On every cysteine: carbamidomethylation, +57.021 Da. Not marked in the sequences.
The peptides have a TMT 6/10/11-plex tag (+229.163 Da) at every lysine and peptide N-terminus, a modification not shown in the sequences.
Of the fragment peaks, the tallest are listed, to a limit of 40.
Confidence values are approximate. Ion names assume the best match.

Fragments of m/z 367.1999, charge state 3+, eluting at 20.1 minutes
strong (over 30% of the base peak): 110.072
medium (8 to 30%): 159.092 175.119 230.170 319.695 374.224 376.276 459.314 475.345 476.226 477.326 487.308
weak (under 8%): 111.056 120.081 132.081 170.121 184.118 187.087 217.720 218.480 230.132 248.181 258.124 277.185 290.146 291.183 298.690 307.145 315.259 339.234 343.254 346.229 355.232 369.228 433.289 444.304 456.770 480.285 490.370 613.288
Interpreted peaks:
y1 +R	175.119
y2 +D	290.146
y3 +W	476.226
y4 +H	613.288
y4^2+	307.145
b2 +GS	374.224
b3 +L	487.308
a2	346.229
a3	459.314
immonium H	110.072
immonium W	159.092
intact tag	230.170
Proposed sequence: GSLHWDR, 98%
Modifications: only the fixed ones
Molecular formula: C46[13C]4H75N14[15N]O13
Share of listed intensity explained: 63%
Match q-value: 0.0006

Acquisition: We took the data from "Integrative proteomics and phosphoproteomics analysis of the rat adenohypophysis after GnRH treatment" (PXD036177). Derived from Rattus norvegicus. The sample was digested using trypsin. Fragmentation was carried out by HCD, with Q Exactive HF as the instrument.